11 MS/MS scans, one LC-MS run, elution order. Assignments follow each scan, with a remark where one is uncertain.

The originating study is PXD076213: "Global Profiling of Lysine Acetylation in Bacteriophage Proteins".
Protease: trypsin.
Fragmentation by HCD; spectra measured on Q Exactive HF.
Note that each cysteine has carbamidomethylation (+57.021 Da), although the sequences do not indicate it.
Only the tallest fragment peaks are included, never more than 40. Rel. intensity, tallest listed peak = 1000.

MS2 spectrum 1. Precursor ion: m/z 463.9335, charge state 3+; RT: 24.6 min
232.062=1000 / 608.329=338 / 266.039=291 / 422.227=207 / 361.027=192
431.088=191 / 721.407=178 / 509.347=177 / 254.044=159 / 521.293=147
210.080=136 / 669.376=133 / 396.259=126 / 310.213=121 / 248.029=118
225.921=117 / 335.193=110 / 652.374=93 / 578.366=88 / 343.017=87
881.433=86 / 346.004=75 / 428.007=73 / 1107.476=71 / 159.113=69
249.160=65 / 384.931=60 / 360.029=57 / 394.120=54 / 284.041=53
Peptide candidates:
1) KAPVICLSVSTSK (0.99)
Fragment annotation: 335.193: y3 +TSK; 422.227: y4 +S; 521.293: y5 +V; 608.329: y6 +S; 721.407: y7 +L; 881.433: y8 +C; 396.259: b4; 509.347: b5 +I; 669.376: b6 +C; 310.213: int. PVI

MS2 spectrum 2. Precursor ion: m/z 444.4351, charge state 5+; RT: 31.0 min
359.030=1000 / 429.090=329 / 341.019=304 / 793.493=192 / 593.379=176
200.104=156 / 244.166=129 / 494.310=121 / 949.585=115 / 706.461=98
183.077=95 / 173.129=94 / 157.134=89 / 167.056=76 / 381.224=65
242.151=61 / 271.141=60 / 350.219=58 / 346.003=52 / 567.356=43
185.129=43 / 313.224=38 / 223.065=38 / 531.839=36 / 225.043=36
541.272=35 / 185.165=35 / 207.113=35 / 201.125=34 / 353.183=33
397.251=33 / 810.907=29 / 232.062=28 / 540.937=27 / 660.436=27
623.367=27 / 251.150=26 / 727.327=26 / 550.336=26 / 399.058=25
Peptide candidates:
1) GQSILVSLEHEGLKPTHGCR (0.45)
Fragment annotation: 727.327: y6; 810.907: y14^2; 540.937: y14^3; 541.272: y14^3 iso1
Looks chimeric with: AQALGVSLVIHPK, charge 3, m/z 444.94; its peaks: 200.104: b2; 244.166: y2; 271.141: b3; 381.224: y3; 494.310: y4; 593.379: y5; 706.461: y6; 793.493: y7; 949.585: y9

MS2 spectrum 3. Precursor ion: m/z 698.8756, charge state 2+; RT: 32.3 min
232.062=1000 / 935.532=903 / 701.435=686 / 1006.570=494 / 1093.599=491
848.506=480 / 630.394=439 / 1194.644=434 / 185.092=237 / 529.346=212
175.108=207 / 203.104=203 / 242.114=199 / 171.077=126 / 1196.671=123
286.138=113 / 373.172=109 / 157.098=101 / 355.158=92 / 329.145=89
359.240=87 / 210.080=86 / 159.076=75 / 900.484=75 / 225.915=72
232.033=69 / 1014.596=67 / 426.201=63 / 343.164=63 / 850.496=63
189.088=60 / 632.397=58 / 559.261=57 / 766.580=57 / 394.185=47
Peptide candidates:
1) TTTSASFATGLALR (0.99)
Fragment annotation: 359.240: y3 +ALR; 529.346: y5 +GL; 630.394: y6 +T; 701.435: y7 +A; 848.506: y8 +F; 935.532: y9 +S; 1006.570: y10 +A; 1093.599: y11 +S; 1194.644: y12 +T; 203.104: b2 +TT; 185.092: b2-18; 286.138: b3-18; 373.172: b4-18; 175.108: a2; 159.076: int. SA; 171.077: int. TS-18; 189.088: int. TS

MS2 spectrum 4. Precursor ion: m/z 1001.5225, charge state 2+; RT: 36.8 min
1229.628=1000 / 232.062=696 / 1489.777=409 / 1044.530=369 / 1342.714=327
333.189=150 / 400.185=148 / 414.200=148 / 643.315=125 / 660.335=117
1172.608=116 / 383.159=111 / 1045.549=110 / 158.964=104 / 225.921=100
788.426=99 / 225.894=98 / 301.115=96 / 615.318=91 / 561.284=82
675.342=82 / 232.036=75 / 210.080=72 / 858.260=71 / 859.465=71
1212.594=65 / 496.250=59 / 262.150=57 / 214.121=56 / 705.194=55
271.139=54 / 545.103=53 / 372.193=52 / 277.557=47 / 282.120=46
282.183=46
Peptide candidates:
1) VNGEIFIGQGQALNEVASR (0.99)
Fragment annotation: 262.150: y2 +SR; 333.189: y3 +A; 675.342: y6 +NEV; 788.426: y7 +L; 859.465: y8 +A; 1044.530: y10 +GQ; 1172.608: y11 +Q; 1229.628: y12 +G; 615.318: y12^2; 1342.714: y13 +I; 1489.777: y14 +F; 214.121: b2 +VN; 271.139: b3 +G; 400.185: b4 +E; 660.335: b6 +IF; 1212.594: y12-17; 383.159: b4-17; 643.315: b6-17; 301.115: int. NGE; 414.200: int. NGEI

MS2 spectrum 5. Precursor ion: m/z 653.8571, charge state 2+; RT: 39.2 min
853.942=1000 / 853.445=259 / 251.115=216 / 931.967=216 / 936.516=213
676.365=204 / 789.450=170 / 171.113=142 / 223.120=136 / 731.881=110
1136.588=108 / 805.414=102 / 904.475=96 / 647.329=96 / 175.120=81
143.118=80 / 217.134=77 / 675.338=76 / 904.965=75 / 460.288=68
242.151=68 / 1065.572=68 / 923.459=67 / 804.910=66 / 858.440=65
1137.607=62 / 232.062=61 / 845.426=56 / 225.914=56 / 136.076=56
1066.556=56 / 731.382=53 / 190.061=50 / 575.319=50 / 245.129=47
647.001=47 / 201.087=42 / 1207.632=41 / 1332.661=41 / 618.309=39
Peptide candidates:
1) VAAEFITDALTR (0.99)
Fragment annotation: 175.120: y1 +R; 460.288: y4 +ALT; 575.319: y5 +D; 676.365: y6 +T; 789.450: y7 +I; 936.516: y8 +F; 1065.572: y9 +E; 1136.588: y10 +A; 1207.632: y11 +A; 171.113: b2 +VA; 242.151: b3 +A; 143.118: a2

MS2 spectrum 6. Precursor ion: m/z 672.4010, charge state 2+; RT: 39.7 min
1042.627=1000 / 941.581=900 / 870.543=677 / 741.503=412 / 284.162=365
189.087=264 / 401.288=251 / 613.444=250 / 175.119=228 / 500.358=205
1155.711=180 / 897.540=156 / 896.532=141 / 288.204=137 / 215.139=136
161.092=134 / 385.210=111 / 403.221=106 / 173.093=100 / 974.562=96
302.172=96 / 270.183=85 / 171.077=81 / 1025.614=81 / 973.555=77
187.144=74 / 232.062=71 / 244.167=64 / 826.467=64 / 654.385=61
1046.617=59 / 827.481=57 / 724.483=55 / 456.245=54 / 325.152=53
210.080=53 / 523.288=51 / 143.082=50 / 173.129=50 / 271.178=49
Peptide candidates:
1) TSLTAEQLVLLR (0.99)
Fragment annotation: 175.119: y1 +R; 288.204: y2 +L; 401.288: y3 +L; 500.358: y4 +V; 613.444: y5 +L; 741.503: y6 +Q; 870.543: y7 +E; 941.581: y8 +A; 1042.627: y9 +T; 1155.711: y10 +L; 189.087: b2 +TS; 302.172: b3 +L; 403.221: b4 +T; 271.178: y2-17; 724.483: y6-17; 1025.614: y9-17; 171.077: b2-18; 284.162: b3-18; 385.210: b4-18; 456.245: b5-18; 161.092: a2; 173.093: int. TA; 187.144: int. LT-28; 215.139: int. LT

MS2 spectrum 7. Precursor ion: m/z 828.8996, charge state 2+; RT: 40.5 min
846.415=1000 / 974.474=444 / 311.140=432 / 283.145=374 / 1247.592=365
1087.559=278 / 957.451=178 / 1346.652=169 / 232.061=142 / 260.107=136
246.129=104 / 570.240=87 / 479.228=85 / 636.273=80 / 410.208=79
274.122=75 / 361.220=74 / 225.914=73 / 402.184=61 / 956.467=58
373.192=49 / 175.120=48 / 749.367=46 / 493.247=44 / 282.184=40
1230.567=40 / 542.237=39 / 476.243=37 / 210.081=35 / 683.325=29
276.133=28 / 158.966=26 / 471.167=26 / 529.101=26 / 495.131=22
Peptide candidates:
1) FYVCIQPLCDSVR (0.99)
Fragment annotation: 175.120: y1 +R; 361.220: y3 +SV; 476.243: y4 +D; 636.273: y5 +C; 749.367: y6 +L; 846.415: y7 +P; 974.474: y8 +Q; 1087.559: y9 +I; 1247.592: y10 +C; 1346.652: y11 +V; 311.140: b2 +FY; 410.208: b3 +V; 570.240: b4 +C; 683.325: b5 +I; 956.467: y8-18; 957.451: y8-17; 479.228: y8-17^2; 1230.567: y10-17; 283.145: a2; 246.129: int. CI-28; 260.107: int. VC; 274.122: int. CI; 373.192: int. VCI; 402.184: int. CIQ

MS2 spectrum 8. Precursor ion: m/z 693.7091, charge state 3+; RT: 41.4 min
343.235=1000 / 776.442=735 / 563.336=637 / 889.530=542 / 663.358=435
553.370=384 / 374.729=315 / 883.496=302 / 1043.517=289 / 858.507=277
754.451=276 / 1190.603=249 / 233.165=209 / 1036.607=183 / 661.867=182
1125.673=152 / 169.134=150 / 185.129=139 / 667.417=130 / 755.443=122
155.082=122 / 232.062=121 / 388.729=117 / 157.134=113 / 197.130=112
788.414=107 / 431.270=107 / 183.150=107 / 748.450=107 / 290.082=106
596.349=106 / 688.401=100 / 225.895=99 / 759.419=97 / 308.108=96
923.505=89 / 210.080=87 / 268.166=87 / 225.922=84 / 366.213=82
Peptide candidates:
1) IANLHNILFCESNPIPVK (0.99)
Fragment annotation: 343.235: y3 +PVK; 553.370: y5 +PI; 667.417: y6 +N; 754.451: y7 +S; 883.496: y8 +E; 1043.517: y9 +C; 1190.603: y10 +F; 185.129: b2 +IA; 663.358: b6; 776.442: b7 +I; 388.729: b7^2; 889.530: b8 +L; 1036.607: b9 +F; 759.419: b7-17; 157.134: a2; 748.450: a7; 169.134: int. PV-28; 197.130: int. PV; 290.082: int. CE; 308.108: int. FC

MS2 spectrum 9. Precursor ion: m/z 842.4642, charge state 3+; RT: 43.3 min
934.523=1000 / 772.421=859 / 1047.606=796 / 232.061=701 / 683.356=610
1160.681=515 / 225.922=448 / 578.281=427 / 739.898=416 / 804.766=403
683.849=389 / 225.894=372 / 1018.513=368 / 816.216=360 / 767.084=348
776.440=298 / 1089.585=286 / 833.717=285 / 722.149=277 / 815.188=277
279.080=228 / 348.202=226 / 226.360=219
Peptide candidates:
1) LPHNVEVVNPEHLIGTLSATGSLK (0.60)
Fragment annotation: 776.440: y8; 934.523: y10 +GT; 1047.606: y11 +I; 1160.681: y12 +L; 1089.585: y21^2; 772.421: y22^3 +H; 804.766: y23^3 +P; 348.202: b3 +LPH; 683.356: b12^2; 739.898: b13^2 +L

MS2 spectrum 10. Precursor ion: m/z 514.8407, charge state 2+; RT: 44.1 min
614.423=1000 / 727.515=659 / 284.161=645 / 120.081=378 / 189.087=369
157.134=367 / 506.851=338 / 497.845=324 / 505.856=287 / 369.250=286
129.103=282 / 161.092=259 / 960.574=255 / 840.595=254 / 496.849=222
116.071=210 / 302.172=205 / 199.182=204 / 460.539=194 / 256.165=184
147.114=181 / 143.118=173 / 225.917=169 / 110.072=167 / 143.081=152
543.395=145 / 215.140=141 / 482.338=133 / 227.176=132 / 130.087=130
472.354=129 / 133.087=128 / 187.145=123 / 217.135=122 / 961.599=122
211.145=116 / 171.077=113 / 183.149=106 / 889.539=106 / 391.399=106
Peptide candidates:
1) STLIAALLVK (0.99)
Fragment annotation: 147.114: y1 +K; 472.354: y4 +LLV; 543.395: y5 +A; 614.423: y6 +A; 727.515: y7 +I; 840.595: y8 +L; 189.087: b2 +ST; 302.172: b3 +L; 129.103: y1-18; 130.087: y1-17; 171.077: b2-18; 284.161: b3-18; 161.092: a2; 143.081: int. AA; 187.145: int. TL-28; 199.182: int. LI-28; 215.140: int. TL; 227.176: int. LI; 256.165: int. IAA; 369.250: int. LIAA

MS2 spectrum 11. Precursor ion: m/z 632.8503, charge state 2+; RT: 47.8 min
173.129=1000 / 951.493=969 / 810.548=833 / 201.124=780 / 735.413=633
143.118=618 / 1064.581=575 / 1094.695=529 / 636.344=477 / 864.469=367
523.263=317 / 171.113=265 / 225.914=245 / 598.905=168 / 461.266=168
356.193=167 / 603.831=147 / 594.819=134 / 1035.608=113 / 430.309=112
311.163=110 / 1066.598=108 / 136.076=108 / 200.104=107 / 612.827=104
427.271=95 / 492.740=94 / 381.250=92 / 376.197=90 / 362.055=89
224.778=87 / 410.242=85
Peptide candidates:
1) SILSEVLFNSR (0.99)
Fragment annotation: 376.197: y3 +NSR; 523.263: y4 +F; 636.344: y5 +L; 735.413: y6 +V; 864.469: y7 +E; 951.493: y8 +S; 1064.581: y9 +L; 201.124: b2 +SI; 173.129: a2